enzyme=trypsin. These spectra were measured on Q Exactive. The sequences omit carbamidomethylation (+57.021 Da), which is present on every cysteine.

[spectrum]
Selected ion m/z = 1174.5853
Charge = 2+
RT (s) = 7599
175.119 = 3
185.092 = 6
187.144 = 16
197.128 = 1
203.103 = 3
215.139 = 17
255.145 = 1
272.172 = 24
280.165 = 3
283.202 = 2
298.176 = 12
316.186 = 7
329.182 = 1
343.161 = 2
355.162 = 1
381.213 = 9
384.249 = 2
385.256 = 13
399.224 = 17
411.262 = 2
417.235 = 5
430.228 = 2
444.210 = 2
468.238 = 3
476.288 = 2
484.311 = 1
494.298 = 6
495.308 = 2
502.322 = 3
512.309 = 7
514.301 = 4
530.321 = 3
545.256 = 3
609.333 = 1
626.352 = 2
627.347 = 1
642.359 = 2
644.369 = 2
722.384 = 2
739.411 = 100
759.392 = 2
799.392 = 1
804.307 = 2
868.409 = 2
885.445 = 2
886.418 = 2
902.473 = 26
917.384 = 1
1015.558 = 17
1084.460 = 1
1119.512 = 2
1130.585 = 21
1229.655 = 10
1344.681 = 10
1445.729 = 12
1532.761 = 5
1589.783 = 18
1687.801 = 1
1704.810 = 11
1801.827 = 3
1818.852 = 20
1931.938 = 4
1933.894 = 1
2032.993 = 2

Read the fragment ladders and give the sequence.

Given a precursor m/z of 1174.5853 and a charge of 2+, the neutral mass equals 2347.156 Da.

y series, read from the C-terminus, beginning at water plus a proton (19.018):
y1 175.119: +156.101 = R
y2 272.172: +97.053 = P
y3 385.256: +113.084 = L/I
y4 514.301: +129.045 = E
y5 642.359: +128.058 = Q
y6 739.411: +97.052 = P
y7 902.473: +163.062 = Y
y8 1015.558: +113.085 = L/I
y9 1130.585: +115.027 = D
y10 1229.655: +99.070 = V
y11 1344.681: +115.026 = D
y12 1445.729: +101.048 = T
y13 1532.761: +87.032 = S
y14 1589.783: +57.022 = G
y15 1704.810: +115.027 = D
y16 1818.852: +114.042 = N
y17 1931.938: +113.086 = L/I
y18 2032.993: +101.055 = T
Last y ion to MH+: 315.17 = an unresolved gap

b series from the N-terminal end, starting value H+ (1.007):
b2 215.139: +214.132 = maybe L/I + T; order not shown
b3 316.186: +101.047 = T
b4 417.235: +101.049 = T
b5 530.321: +113.086 = L/I
b7 759.392: +229.071 = maybe D + N; order not shown
b ion 1119.512: +360.120 = an unresolved gap

What the steps support is [214.132 Da]TTLNDGSTDVDLYPQELPR; they leave the rest open. L = Leu or Ile.

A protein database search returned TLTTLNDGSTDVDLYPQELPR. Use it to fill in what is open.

- TL: calculated 214.132, observed 214.132
Its calculated mass is 2347.154 Da, and the precursor gives 2347.156.

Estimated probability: 99%
Ion assignments: 175.12: y1+, 185.09: internal TT-H2O, 187.14: a2+, 197.13: b2-H2O+, 203.10: internal TT, 215.14: b2+, 255.15: y2-NH3+, 272.17: y2+, 298.18: b3-H2O+, 316.19: b3+, 329.18: internal TLN, 343.16: internal LND, 355.16: internal PQE, 385.26: y3+, 399.22: b4-H2O+, 417.24: b4+, 430.23: internal TTLN, 444.21: internal TLND, 502.32: a5+, 512.31: b5-H2O+, 514.30: y4+, 530.32: b5+, 626.35: b6-H2O+, 642.36: y5+, 722.38: y6-NH3+, 739.41: y6+, 759.39: b7+, 799.39: b8-NH3+, 886.42: b9-NH3+, 902.47: y7+, 1015.56: y8+, 1119.51: b11+, 1130.59: y9+, 1229.66: y10+, 1344.68: y11+, 1445.73: y12+, 1532.76: y13+, 1589.78: y14+, 1704.81: y15+, 1801.83: y16-NH3+, 1818.85: y16+, 1931.94: y17+, 2032.99: y18+